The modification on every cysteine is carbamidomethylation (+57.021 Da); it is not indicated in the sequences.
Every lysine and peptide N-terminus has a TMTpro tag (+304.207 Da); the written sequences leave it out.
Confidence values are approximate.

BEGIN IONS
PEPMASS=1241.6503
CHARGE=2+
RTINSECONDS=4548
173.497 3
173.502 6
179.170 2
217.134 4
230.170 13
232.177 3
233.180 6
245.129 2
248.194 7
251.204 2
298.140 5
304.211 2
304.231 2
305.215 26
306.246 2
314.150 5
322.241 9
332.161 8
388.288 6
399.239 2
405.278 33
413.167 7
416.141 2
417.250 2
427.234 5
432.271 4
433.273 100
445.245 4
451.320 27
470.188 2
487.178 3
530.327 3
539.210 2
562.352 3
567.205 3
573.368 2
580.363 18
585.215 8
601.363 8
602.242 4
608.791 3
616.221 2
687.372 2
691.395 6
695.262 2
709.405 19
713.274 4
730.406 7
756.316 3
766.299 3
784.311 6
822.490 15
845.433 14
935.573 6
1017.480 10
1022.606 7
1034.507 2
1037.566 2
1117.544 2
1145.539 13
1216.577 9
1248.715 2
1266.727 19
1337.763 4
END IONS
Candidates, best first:
#1 QPAEDGDQAPFSLLEEK (99%)
Precursor mass error: -1.0 ppm | Share of listed intensity explained: 78% | Source protein: Coronin (Coro2a, A0A0G2QC56) | Position in protein: 451-467 | Order taken from the database: G6-D7, P10-F11
Assigned peaks:
  451.320 y(1)
  580.363 y(2)
  709.405 y(3)
  822.490 y(4)
  935.573 y(5)
  1022.606 y(6)
  1266.727 y(8)
  1337.763 y(9)
  433.273 b(1)
  530.327 b(2)
  601.363 b(3)
  730.406 b(4)
  845.433 b(5)
  1017.480 b(7)
  1145.539 b(8)
  1216.577 b(9)
  562.352 y(2)-H2O
  691.395 y(3)-H2O
  1248.715 y(8)-H2O
  405.278 a(1)
  573.368 a(3)
  1117.544 a(8)
  217.134 PF-CO internal
  245.129 PF internal
  298.140 PAE internal
  314.150 PFS-H2O internal
  332.161 PFS internal
  413.167 PAED internal
  416.141 DGDQ internal
  445.245 PFSL internal
  470.188 PAEDG internal
  585.215 PAEDGD internal
  687.372 PFSLLE internal
  305.215 cleaved tag

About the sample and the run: Sample origin: Rattus norvegicus. Sample details: material: whole brain. Protease for the digest: trypsin. Tandem mass spectra were obtained on Orbitrap Fusion by means of HCD fragmentation.